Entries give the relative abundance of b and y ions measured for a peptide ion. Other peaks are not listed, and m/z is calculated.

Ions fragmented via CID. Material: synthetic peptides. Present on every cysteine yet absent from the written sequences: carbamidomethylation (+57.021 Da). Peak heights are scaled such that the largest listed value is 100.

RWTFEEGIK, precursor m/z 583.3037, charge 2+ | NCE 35
1. 260.197:5 (y2)
2. 317.218:40 (y3)
3. 343.188:4 (b2)
4. 360.677:2 (b5^2+)
5. 425.198:2 (b6^2+)
6. 444.235:7 (b3)
7. 446.261:49 (y4)
8. 453.709:5 (b7^2+)
9. 510.251:2 (b8^2+)
10. 575.304:87 (y5)
11. 591.304:9 (b4)
12. 720.346:75 (b5)
13. 722.372:7 (y6)
14. 823.420:6 (y7)
15. 849.389:68 (b6)
16. 906.410:77 (b7)
17. 1009.499:17 (y8)
18. 1019.495:100 (b8)

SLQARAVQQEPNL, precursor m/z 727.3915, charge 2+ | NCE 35
1. 246.145:4 (y2)
2. 343.198:46 (y3)
3. 472.240:12 (y4)
4. 556.320:14 (b5)
5. 600.299:14 (y5)
6. 604.823:6 (b11^2+)
7. 627.357:15 (b6)
8. 661.844:36 (b12^2+)
9. 827.426:3 (y7)
10. 854.484:29 (b8)
11. 898.463:4 (y8)
12. 982.543:40 (b9)
13. 1054.564:2 (y9)
14. 1111.585:100 (b10)
15. 1125.601:3 (y10)

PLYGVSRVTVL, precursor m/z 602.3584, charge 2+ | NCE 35
1. 211.144:20 (b2)
2. 231.170:10 (y2)
3. 332.218:3 (y3)
4. 374.207:17 (b3)
5. 387.248:7 (y7^2+)
6. 431.286:17 (y4)
7. 436.753:13 (b8^2+)
8. 487.277:73 (b9^2+)
9. 497.290:13 (y9^2+)
10. 530.297:23 (b5)
11. 536.811:53 (b10^2+)
12. 587.388:10 (y5)
13. 674.420:50 (y6)
14. 773.430:33 (b7)
15. 830.509:53 (y8)
16. 872.499:30 (b8)
17. 973.547:37 (b9)
18. 993.573:100 (y9)
19. 1072.615:7 (b10)
20. 1106.657:7 (y10)

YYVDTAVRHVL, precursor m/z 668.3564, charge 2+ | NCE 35
1. 231.170:2 (y2)
2. 327.134:19 (b2)
3. 368.229:5 (y3)
4. 398.245:4 (y7^2+)
5. 426.202:5 (b3)
6. 455.759:2 (y8^2+)
7. 484.745:1 (b8^2+)
8. 505.293:21 (y9^2+)
9. 524.330:17 (y4)
10. 541.229:12 (b4)
11. 553.275:63 (b9^2+)
12. 586.825:8 (y10^2+)
13. 602.809:100 (b10^2+)
14. 623.399:17 (y5)
15. 642.277:5 (b5)
16. 694.436:12 (y6)
17. 713.314:2 (b6)
18. 795.484:25 (y7)
19. 812.383:2 (b7)
20. 910.510:25 (y8)
21. 968.484:15 (b8)
22. 1009.579:21 (y9)
23. 1105.542:11 (b9)

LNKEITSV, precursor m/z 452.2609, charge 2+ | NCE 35
1. 205.118:57 (y2)
2. 228.134:34 (b2)
3. 243.140:7 (b4^2+)
4. 306.166:55 (y3)
5. 338.697:16 (y6^2+)
6. 350.205:4 (b6^2+)
7. 356.229:14 (b3)
8. 393.721:59 (b7^2+)
9. 395.719:5 (y7^2+)
10. 419.250:11 (y4)
11. 485.272:12 (b4)
12. 548.293:27 (y5)
13. 598.356:84 (b5)
14. 676.388:100 (y6)
15. 699.404:71 (b6)
16. 786.436:66 (b7)
17. 790.430:38 (y7)

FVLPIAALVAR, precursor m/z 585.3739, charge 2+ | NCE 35
1. 246.156:4 (y2)
2. 247.144:45 (b2)
3. 345.224:5 (y3)
4. 360.228:34 (b3)
5. 405.763:48 (y8^2+)
6. 457.281:1 (b4)
7. 458.309:7 (y4)
8. 462.305:2 (y9^2+)
9. 529.346:9 (y5)
10. 570.365:2 (b5)
11. 600.383:13 (y6)
12. 641.402:6 (b6)
13. 712.439:4 (b7)
14. 713.467:7 (y7)
15. 810.520:100 (y8)
16. 825.523:4 (b8)
17. 923.604:41 (y9)
18. 924.592:21 (b9)

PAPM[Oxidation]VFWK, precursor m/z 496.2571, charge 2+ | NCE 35
1. 169.097:12 (b2)
2. 333.192:3 (y2)
3. 412.212:100 (y6^2+)
4. 447.731:6 (y7^2+)
5. 480.261:2 (y3)
6. 512.254:2 (b5)
7. 579.329:2 (y4)
8. 659.322:4 (b6)
9. 726.364:1 (y5)
10. 823.417:88 (y6)
11. 845.401:4 (b7)
12. 894.454:5 (y7)

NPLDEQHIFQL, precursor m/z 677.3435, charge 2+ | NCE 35
1. 212.103:1 (b2)
2. 260.160:7 (y2)
3. 325.187:4 (b3)
4. 407.229:7 (y3)
5. 417.691:1 (b7^2+)
6. 440.214:4 (b4)
7. 474.233:3 (b8^2+)
8. 520.313:2 (y4)
9. 547.767:9 (b9^2+)
10. 569.257:3 (b5)
11. 571.796:4 (y9^2+)
12. 611.796:100 (b10^2+)
13. 620.322:13 (y10^2+)
14. 657.372:3 (y5)
15. 697.315:2 (b6)
16. 785.430:2 (y6)
17. 834.374:6 (b7)
18. 914.473:5 (y7)
19. 947.458:18 (b8)
20. 1029.500:12 (y8)
21. 1094.526:29 (b9)
22. 1142.584:2 (y9)
23. 1222.585:2 (b10)

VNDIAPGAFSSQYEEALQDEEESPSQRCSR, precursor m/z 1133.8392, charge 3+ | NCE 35
1. 513.267:4 (b5)
2. 738.378:1 (b8)
3. 1214.520:3 (y20^2+)
4. 1258.036:6 (y21^2+)
5. 1331.570:11 (y22^2+)
6. 1367.088:3 (y23^2+)
7. 1395.599:3 (y24^2+)
8. 1444.125:100 (y25^2+)
9. 1479.613:25 (y12)
10. 1593.699:2 (y28^2+)